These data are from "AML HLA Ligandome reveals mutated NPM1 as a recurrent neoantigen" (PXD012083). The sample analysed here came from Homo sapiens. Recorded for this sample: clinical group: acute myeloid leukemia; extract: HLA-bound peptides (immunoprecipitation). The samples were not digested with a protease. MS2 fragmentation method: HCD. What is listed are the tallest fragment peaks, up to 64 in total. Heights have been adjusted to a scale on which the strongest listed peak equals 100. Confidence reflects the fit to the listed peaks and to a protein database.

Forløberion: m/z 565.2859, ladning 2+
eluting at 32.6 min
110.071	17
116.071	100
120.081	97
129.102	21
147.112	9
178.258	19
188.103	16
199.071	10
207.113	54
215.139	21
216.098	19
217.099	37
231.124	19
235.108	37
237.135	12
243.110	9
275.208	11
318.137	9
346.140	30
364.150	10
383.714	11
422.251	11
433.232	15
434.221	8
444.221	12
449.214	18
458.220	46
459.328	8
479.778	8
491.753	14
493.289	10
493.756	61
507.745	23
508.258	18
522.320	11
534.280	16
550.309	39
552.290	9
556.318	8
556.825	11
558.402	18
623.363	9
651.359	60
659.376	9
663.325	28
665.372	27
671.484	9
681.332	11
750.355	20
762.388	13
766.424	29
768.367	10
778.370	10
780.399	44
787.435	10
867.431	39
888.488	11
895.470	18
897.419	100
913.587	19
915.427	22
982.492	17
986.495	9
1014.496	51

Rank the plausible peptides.
FSETGAGKHVP
Certainty: secure, 99%

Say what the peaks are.
110.071 is imm. H | 116.071 is y1 | 120.081 is imm. F | 207.113 is a2 | 215.139 is y2 | 217.099 is b2-H2O | 235.108 is b2 | 237.135 is int(HV) | 346.140 is b3-H2O | 364.150 is b3 | 383.714 is y8 2+ | 422.251 is int(GKHV) | 449.214 is b9-H2O 2+ | 458.220 is b9 2+ | 491.753 is y10 2+ | 507.745 is b10 2+ | 665.372 is y7 | 766.424 is y8 | 778.370 is b8 | 895.470 is y9 | 897.419 is b9-H2O | 915.427 is b9 | 982.492 is y10 | 1014.496 is b10

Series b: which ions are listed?
b2, b3, b8, b9 and b10.

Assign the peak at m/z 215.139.
m/z 215.139, ion y2, the last 2 residues (VP), charge 1+.